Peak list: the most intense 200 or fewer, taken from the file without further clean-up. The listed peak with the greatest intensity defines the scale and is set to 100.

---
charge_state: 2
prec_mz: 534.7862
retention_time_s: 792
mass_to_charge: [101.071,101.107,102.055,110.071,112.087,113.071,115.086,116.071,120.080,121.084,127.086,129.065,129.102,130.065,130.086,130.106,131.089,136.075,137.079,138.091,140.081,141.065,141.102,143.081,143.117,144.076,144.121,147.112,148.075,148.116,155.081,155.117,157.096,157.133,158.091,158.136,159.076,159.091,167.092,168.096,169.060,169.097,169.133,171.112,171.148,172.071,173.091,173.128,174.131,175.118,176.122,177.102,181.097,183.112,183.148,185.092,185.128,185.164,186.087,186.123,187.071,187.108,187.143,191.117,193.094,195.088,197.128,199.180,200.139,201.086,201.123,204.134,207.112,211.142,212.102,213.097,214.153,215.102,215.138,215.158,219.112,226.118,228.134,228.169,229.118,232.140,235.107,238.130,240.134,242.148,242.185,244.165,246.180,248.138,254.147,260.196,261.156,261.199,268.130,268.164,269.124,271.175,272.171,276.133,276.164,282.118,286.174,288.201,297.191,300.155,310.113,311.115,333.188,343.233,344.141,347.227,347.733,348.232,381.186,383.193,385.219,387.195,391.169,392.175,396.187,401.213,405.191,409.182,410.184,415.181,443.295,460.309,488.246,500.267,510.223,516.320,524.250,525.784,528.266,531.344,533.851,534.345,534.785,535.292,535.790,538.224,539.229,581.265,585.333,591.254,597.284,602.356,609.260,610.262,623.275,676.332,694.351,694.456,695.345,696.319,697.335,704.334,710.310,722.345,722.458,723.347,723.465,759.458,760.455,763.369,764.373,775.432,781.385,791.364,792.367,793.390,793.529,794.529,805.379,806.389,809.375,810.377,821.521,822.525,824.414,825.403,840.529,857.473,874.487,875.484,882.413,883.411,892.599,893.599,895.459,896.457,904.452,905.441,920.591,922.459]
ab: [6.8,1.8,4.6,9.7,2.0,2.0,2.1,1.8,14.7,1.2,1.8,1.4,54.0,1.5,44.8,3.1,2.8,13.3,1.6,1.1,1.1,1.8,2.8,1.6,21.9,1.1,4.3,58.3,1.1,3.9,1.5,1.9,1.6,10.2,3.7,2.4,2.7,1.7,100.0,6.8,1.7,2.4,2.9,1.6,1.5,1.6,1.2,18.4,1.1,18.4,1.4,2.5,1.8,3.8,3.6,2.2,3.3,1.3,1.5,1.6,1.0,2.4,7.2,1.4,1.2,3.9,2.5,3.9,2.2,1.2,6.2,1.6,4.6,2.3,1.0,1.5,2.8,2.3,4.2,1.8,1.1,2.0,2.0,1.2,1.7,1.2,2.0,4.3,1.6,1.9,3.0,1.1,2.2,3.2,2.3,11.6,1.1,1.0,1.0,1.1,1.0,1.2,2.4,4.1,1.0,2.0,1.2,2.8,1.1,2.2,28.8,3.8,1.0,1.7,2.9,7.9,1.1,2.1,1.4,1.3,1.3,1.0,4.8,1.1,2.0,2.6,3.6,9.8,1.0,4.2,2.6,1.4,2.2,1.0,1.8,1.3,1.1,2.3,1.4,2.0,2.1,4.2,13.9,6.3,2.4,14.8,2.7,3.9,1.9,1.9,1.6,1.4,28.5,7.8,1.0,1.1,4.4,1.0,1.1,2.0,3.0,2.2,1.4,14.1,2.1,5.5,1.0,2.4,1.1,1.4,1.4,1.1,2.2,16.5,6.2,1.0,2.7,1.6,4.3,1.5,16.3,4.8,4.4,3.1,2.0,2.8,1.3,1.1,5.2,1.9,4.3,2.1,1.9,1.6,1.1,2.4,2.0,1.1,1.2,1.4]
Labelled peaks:
m/z 147.112: y1
m/z 260.196: y2
m/z 347.227: y3
m/z 460.309: y4
m/z 531.344: y5
m/z 759.458: y7
m/z 874.487: y8
m/z 310.113: b2
m/z 409.182: b3
m/z 538.224: b4
m/z 609.260: b5
m/z 722.345: b6
m/z 809.375: b7
m/z 405.191: b7 2+
m/z 922.459: b8
m/z 129.102: y1-H2O
m/z 130.086: y1-NH3
m/z 242.185: y2-H2O
m/z 391.169: b3-H2O
m/z 591.254: b5-H2O
m/z 704.334: b6-H2O
m/z 791.364: b7-H2O
m/z 396.187: b7-H2O 2+
m/z 904.452: b8-H2O
m/z 167.092: a1
m/z 282.118: a2
m/z 381.186: a3
m/z 581.265: a5
m/z 694.351: a6
m/z 781.385: a7
m/z 525.784: p-H2O 2+
m/z 534.785: p 2+
m/z 157.133: int AL-CO
m/z 173.091: int EA-CO
m/z 173.128: int LS-CO
m/z 183.112: int LS-H2O
m/z 185.128: int AL
m/z 187.108: int DV-CO
m/z 201.086: int EA
m/z 201.123: int LS
m/z 215.102: int DV
m/z 229.118: int VE
m/z 300.155: int VEA
m/z 344.141: int DVE
m/z 415.181: int DVEA
m/z 101.107: immonium K
m/z 102.055: immonium E
m/z 110.071: immonium H
m/z 130.106: y1-H2O isotope
m/z 131.089: y1-NH3 isotope
m/z 148.116: y1 isotope
m/z 158.136: int AL-CO isotope
m/z 168.096: a1 isotope
m/z 174.131: int LS-CO isotope
m/z 261.199: y2 isotope
m/z 311.115: b2 isotope
m/z 348.232: y3 isotope
m/z 392.175: b3-H2O isotope
m/z 410.184: b3 isotope
m/z 539.229: b4 isotope
m/z 610.262: b5 isotope
m/z 723.347: b6 isotope
m/z 760.455: y7 isotope
m/z 792.367: b7-H2O isotope
m/z 810.377: b7 isotope
m/z 875.484: y8 isotope
Possible identities:
1. H[+57.0215]DVEALSIK (about even)
2. [+57.0215]-HDVEALSIK (less likely)
These differ only in where the modification sits.

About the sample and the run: The sample was digested using trypsin. The mass spectrometer used was Q Exactive HF, with HCD as the fragmentation method.